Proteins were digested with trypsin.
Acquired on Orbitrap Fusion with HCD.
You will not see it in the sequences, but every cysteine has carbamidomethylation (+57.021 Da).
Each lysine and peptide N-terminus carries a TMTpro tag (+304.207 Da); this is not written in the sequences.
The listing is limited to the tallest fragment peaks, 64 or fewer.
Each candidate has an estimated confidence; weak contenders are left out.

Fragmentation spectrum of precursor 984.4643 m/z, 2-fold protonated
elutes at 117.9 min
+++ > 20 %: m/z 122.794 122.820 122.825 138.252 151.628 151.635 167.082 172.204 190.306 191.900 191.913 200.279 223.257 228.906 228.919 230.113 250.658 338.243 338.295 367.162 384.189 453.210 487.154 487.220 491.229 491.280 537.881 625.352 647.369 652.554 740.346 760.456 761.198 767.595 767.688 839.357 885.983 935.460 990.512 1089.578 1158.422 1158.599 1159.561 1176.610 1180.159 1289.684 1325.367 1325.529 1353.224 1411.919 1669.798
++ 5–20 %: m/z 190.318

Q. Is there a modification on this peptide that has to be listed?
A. Yes: phosphorylation on S11.

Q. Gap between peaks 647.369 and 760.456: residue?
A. A gap of 113.087 fits leucine or isoleucine (L/I), residue mass 113.084.

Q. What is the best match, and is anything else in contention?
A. DQVLDDVSIQS[Phospho]PGPN
Reliability: high

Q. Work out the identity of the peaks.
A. 230.11 y2, 384.19 y4, 647.37 b3, 760.46 b4, 990.51 b6, 1089.58 b7, 1176.61 b8, 1289.68 b9, 367.16 y4-17, 453.21 y5-98, 1158.60 b8-18

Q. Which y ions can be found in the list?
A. y2 and y4.

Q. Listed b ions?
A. b3, b4, b6, b7, b8 and b9.